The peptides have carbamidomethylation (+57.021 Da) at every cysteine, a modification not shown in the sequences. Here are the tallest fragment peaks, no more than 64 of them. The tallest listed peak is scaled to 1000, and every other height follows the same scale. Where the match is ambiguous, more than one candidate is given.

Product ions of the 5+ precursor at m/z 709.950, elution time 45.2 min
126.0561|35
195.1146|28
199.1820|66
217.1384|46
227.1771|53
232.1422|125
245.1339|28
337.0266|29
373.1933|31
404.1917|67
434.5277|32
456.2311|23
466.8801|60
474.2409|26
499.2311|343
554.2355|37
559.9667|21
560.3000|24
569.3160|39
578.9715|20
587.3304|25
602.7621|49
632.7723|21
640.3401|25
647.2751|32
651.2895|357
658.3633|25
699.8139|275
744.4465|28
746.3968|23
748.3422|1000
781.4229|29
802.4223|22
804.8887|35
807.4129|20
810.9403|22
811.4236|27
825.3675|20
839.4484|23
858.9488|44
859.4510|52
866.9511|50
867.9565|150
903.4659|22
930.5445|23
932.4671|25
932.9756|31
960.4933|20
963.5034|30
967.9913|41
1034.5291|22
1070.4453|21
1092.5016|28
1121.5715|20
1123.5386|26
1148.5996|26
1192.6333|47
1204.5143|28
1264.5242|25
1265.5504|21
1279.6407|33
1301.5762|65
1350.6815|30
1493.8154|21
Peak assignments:
ion	m/z
y2 +GR	232.1422
y4 +GD	404.1917
y7 +GAD	647.2751
y11++	554.2355
y12 +P	1204.5143
y12++	602.7621
y13 +P	1301.5762
y13++	651.2895
y13+++	434.5277
y14++ +P	699.8139
y14+++	466.8801
y15++ +P	748.3422
y15+++	499.2311
y16++ +L	804.8887
b2 +ML	245.1339
b3 +Q	373.1933
b4 +T	474.2409
b5 +L	587.3304
b6 +A	658.3633
b16++	810.9403
b17++ +G	839.4484
b18++ +G	867.9565
b4-H2O	456.2311
b5-H2O	569.3160
b16-NH3++	802.4223
b18-H2O++	858.9488
b18-NH3++	859.4510
a2	217.1384
internal-PP	195.1146
Peptide matches:
1) MLQTLAGVNLAGHSVQGGMALPPPPHGHEGADGDGR at M+1 (likely)
2) MLQTLAGVN[Deamidated]LAGHSVQGGMALPPPPHGHEGADGDGR (unlikely)
Protein: Pre-B-cell leukemia transcription factor 3 (PBX3, P40426); Position in protein: 7-42; Species: Homo sapiens; Observed mass: 3544.714 Da (M+1 peak)

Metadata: The analysed material came from Homo sapiens. Enzyme used for proteolysis: trypsin. The fragments were produced by HCD.